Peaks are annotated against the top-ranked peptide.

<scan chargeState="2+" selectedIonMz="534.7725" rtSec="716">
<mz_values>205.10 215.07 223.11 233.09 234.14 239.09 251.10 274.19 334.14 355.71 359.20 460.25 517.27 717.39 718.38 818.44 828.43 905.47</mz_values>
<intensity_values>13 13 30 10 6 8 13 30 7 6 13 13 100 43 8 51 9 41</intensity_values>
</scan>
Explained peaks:
ion	m/z
a2	223.11
b2-H2O	233.09
b2	251.10
y2	274.19
b3-H2O	334.14
y6 2+	359.20
y4	460.25
y5	517.27
y6	717.39
y7	818.44
y8	905.47
Leading candidate: YSTK(+72.02)GGEVR
Confidence: 90%
Close rivals: nothing close
PTMs: lactylation on K4; Elemental formula: C45H73N13O17; Monoisotopic mass: 1067.5247 Da; Precursor mass error: +5.3 ppm; Intensity explained: 85%; Bonds covered: 6 of 8; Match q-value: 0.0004; Protein match: Poly(ADP-ribose) glycohydrolase (PARG, Q86W56); Species: Homo sapiens; Precursor neutral mass: 1067.530 Da

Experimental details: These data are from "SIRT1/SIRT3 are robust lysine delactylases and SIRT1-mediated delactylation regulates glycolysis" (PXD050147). Sample species: Homo sapiens. Experimental condition: strain: HepG2; material: cells; health: hepatoblastoma; genotype: SIRT1 knockout; extract: lysine lactylation peptide enrichment (pan anti-Kla). Protease for the digest: trypsin. Instrument used: Q Exactive HF. Fragmentation used: HCD.